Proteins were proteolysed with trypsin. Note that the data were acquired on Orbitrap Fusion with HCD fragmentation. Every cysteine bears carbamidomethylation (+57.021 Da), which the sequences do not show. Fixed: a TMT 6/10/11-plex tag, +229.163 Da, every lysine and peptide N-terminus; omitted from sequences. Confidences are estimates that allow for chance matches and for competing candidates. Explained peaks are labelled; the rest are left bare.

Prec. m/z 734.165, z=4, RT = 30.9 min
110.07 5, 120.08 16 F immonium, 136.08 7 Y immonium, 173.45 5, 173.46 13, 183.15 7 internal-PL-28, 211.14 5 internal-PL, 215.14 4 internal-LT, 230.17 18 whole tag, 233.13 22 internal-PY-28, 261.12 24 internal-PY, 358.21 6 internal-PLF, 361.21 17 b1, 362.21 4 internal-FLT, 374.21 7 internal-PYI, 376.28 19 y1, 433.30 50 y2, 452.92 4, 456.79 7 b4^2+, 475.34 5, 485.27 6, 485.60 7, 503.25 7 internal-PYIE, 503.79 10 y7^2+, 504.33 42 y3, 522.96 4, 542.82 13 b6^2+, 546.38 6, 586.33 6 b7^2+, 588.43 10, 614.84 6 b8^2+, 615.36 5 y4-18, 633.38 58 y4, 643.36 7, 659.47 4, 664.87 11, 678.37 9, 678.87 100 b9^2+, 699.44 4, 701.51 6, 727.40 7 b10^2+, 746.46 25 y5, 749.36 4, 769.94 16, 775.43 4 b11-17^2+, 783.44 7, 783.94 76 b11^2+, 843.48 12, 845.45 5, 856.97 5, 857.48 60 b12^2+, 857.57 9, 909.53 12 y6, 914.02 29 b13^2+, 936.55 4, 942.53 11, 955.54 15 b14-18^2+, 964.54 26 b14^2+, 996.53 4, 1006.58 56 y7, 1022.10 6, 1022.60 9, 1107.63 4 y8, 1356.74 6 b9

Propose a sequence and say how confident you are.
MPPKGDSGQPLFLTPYIEAGK
Assignment confidence: confident, 99%
Could also be: n/a

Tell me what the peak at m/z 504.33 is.
Assignment for m/z 504.33: y3, i.e. the last 3 residues (AGK), charge 1+.

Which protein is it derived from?
Probable serine carboxypeptidase CPVL (CPVL, Q9H3G5), residues 33 to 53.